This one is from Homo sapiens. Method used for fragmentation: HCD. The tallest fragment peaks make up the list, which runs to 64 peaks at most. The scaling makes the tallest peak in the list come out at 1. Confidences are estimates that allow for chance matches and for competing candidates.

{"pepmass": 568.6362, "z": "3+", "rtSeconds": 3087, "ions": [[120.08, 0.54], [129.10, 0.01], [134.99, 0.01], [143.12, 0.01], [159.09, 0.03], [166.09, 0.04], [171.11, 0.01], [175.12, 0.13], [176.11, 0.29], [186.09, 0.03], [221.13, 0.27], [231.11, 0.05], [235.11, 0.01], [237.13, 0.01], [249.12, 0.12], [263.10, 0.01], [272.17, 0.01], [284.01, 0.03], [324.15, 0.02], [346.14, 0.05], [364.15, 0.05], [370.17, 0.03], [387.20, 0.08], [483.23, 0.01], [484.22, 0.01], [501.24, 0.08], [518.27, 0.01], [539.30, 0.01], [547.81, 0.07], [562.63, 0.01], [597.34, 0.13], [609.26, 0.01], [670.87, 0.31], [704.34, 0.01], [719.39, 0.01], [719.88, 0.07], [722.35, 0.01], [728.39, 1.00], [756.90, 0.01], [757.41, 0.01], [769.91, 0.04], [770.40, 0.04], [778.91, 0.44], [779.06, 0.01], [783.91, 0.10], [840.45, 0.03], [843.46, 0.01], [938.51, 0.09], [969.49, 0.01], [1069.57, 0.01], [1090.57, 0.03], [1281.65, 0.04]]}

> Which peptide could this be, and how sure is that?
  FTDFVRPLNINPDR (prob. 0.99)

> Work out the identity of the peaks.
120.08	imm(F)
175.12	y(1)
221.13	a(2)
231.11	b(2)-H2O
235.11	internal-DF-CO
249.12	b(2)
263.10	internal-DF
346.14	b(3)-H2O
364.15	b(3)
370.17	y(3)-NH3
387.20	y(3)
483.23	y(4)-H2O
484.22	y(4)-NH3
501.24	y(4)
518.27	internal-DFVR
539.30	y(9)-NH3²⁺
547.81	y(9)²⁺
562.63	p-H2O³⁺
597.34	y(10)²⁺
670.87	y(11)²⁺
719.39	y(12)-H2O²⁺
719.88	y(12)-NH3²⁺
728.39	y(12)²⁺
769.91	y(13)-H2O²⁺
770.40	y(13)-NH3²⁺
778.91	y(13)²⁺
938.51	y(8)
1090.57	b(9)

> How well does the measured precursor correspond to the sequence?
Calculated m/z: 568.6336; error: +4.5 ppm.

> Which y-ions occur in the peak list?
y1, y3, y4, y8, y9, y10, y11, y12 and y13.

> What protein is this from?
Doublesex- and mab-3-related transcription factor B1 (DMRTB1, Q96MA1), residues 189 to 202.

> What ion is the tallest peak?
The signal at m/z 728.39 is annotated y(12)²⁺: the last 12 residues (DFVRPLNINPDR), charge 2+.